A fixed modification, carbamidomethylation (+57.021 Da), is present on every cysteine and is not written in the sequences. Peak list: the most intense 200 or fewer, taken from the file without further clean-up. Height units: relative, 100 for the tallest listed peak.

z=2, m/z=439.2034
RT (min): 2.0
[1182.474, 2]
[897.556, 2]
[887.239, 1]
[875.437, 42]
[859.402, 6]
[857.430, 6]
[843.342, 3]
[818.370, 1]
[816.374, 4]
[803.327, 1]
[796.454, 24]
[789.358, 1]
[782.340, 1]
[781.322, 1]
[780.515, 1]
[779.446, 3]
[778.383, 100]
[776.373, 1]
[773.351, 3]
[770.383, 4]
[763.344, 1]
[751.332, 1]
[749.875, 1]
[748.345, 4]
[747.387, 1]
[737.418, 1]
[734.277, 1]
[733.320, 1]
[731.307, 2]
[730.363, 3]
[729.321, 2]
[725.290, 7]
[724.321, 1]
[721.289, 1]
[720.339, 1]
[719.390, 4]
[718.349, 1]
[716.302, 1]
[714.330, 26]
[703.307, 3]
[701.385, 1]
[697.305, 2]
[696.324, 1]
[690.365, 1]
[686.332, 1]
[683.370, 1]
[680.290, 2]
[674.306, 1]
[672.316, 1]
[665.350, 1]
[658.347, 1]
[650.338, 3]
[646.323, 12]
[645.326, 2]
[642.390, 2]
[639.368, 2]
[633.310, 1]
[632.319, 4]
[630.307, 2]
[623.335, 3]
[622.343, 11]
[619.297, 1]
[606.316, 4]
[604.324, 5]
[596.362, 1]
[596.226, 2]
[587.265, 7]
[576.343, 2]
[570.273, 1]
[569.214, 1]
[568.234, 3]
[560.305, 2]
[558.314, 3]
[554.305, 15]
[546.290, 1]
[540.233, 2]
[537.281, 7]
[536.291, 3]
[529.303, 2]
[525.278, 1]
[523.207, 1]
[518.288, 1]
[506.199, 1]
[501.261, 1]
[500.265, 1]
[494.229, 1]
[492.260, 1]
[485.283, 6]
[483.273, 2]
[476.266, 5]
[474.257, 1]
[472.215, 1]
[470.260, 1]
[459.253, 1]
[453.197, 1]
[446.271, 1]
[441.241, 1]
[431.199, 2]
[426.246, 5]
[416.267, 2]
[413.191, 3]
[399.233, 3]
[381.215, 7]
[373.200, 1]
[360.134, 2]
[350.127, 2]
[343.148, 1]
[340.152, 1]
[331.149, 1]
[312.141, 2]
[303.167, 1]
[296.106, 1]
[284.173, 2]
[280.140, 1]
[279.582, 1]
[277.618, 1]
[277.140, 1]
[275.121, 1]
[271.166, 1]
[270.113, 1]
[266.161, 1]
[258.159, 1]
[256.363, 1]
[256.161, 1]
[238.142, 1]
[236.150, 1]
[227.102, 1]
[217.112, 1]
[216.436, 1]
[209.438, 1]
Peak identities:
284.17  y2 +HK
426.25  y4 +AA
554.31  y5 +Q
714.33  y6 +C
523.21  b4
731.31  b6 +AH
266.16  y2-H2O
537.28  y5-NH3
697.31  y6-NH3
296.11  a2
Likeliest peptide: YCQAAHK
Confidence: very likely, 90%
Precursor mass error: +1.2 ppm
Share of listed intensity explained: 14%
Backbone bonds with an ion: 6 of 6
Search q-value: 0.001
Protein: TBC1 domain family member 24 (Tbc1d24, Q3UUG6)
Position in protein: 190-196
Neutral mass: 876.392 Da
Stretches of unproven order: none

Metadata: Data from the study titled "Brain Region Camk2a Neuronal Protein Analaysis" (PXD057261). Organism(s): Mus musculus. Experimental condition: extract: BONCAT-labelled protein enrichment (DBCO beads). Enzymatic digestion was performed using trypsin. Measured on timsTOF Pro.